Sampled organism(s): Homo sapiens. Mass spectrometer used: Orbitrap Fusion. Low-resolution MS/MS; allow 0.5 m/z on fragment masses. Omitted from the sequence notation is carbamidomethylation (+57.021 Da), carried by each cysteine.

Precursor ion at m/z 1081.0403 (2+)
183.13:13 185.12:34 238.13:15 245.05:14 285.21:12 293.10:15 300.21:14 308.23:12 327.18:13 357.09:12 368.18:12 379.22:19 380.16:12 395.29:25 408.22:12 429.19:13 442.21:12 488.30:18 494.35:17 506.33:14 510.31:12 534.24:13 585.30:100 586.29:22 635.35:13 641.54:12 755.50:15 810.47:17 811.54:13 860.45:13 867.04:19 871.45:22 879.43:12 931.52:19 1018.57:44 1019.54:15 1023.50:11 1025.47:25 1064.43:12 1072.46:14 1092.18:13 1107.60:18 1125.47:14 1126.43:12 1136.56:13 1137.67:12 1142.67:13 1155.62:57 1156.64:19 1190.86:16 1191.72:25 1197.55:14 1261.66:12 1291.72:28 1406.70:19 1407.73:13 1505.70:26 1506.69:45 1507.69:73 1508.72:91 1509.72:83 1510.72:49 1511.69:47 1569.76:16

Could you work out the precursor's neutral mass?
(m/z − 1.00728) × 2 = 2160.066 Da.

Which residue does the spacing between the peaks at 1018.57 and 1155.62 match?
The gap amounts to 137.05; the matching residue is histidine (H) at residue mass 137.06.

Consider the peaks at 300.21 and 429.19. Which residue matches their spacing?
Difference 128.98, in line with glutamate (E) (residue mass 129.04).

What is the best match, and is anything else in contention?
* ALDEYYDK(+8.01)HFTEFVPLR(+10.01) (99%)

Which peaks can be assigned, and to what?
185.12 y1 or b2 | 300.21 b3 | 395.29 y3 | 429.19 b4 | 494.35 y4 | 641.54 y5 | 867.04 y13++ | 871.45 y7 | 931.52 y14++ | 1018.57 y8 | 1019.54 y8 iso1 | 1125.47 b9-H2O | 1126.43 b9-H2O iso1 | 1155.62 y9 | 1156.64 y9 iso1 | 1291.72 y10 | 1406.70 y11 | 1407.73 y11 iso1 | 1569.76 y12

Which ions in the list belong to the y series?
y3, y4, y5, y7, y8, y9, y10, y11, y12, y13 and y14.

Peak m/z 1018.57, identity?
Peak at m/z 1018.57, assigned y8: the last 8 residues (FTEFVPLR), charge 1+.